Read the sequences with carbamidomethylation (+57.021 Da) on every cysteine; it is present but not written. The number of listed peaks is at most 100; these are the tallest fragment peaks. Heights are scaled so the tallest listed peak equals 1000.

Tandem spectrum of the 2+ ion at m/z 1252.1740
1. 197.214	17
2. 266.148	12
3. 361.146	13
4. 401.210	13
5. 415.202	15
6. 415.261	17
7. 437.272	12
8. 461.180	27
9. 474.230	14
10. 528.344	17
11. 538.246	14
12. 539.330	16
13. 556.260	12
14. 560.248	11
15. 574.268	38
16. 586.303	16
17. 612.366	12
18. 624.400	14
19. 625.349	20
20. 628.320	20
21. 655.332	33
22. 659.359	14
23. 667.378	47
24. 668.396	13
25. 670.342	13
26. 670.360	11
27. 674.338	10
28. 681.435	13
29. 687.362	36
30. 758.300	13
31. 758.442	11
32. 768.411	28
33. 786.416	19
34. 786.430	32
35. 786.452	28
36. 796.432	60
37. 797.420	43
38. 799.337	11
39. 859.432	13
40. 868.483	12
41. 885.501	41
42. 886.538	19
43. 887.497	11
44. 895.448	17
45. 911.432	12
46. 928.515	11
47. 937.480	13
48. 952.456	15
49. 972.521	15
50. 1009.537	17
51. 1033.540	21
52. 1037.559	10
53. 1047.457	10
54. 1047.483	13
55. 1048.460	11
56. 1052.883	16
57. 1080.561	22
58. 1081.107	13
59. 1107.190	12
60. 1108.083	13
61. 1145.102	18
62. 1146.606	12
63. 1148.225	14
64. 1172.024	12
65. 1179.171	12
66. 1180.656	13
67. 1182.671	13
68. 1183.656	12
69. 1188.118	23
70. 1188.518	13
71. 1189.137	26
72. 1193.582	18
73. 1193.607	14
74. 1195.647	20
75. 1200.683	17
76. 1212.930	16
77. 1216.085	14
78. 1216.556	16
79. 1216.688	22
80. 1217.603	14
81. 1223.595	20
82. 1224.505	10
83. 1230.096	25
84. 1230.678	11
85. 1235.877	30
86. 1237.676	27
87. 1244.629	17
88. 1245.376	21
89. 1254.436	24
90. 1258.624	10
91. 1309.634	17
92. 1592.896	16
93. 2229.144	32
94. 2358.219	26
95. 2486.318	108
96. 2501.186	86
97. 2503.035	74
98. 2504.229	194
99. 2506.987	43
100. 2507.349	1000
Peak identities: b5-H2O = 556.260, b5 = 574.268, a6 = 659.359, y5 = 667.378, b6 = 687.362, b7-H2O = 768.411, b7 = 786.430, y6 = 796.432, b8 = 885.501, y7 = 911.432, b9 = 972.521, b20^2+ = 1033.540, y20^2+ = 1080.561, y21^2+ = 1145.102, b11 = 1182.671, y11 = 1193.582, y22^2+ = 1195.647, b16 = 1592.896, b21 = 2229.144
Candidate: LTETELVVSPLKGGPADEQTYKK
How sure: fairly confident
Modifications: none; Elemental formula: C111H183N27O38; Precursor mass error: +4.7 ppm; Intensity explained: 15%; Bonds covered: 15 of 22; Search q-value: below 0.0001; Order not fixed by the main ion series: T4-E5, P10-L11, G13-A16, Q19-T20

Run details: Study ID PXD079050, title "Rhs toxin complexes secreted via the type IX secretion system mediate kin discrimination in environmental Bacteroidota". The sample originates from Chryseobacterium nematophagum. Recorded for this sample: material: culture supernatant (secreted proteins); time: overnight culture; extract: TCA precipitation. The protein sample was treated with trypsin for digestion. The instrument in this experiment was timsTOF HT.